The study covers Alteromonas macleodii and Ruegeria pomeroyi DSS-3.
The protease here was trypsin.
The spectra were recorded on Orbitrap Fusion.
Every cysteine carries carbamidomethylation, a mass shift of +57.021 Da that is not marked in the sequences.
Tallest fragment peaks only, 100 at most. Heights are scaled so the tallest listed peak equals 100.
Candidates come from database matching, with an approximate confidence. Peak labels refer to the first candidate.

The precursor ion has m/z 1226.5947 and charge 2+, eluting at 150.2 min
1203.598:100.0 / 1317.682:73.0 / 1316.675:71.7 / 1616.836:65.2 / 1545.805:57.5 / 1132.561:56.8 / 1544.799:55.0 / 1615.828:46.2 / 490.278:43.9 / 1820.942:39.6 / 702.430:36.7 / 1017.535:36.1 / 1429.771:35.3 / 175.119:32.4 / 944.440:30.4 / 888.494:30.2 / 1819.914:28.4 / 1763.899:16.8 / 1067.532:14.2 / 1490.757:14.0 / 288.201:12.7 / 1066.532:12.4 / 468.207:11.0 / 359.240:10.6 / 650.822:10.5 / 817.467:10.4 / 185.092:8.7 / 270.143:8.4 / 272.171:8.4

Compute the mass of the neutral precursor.
The m/z less the proton mass (1.00728), all multiplied by 2, is 2451.175 Da.

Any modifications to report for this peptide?
Negative.

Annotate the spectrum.
175.119,y1
270.143,b3-H2O
288.201,y2
359.240,y3
490.278,y4
702.430,y6
817.467,y7
888.494,y8
1017.535,y9
1132.561,y10
1203.598,y11
1316.675,y12
1317.682,y12+i
1429.771,y13
1544.799,y14
1545.805,y14+i
1615.828,y15
1616.836,y15+i
1819.914,y17

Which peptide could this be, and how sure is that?
VSTTDEGFADLLADEADLVMALR
Estimated probability: 0.99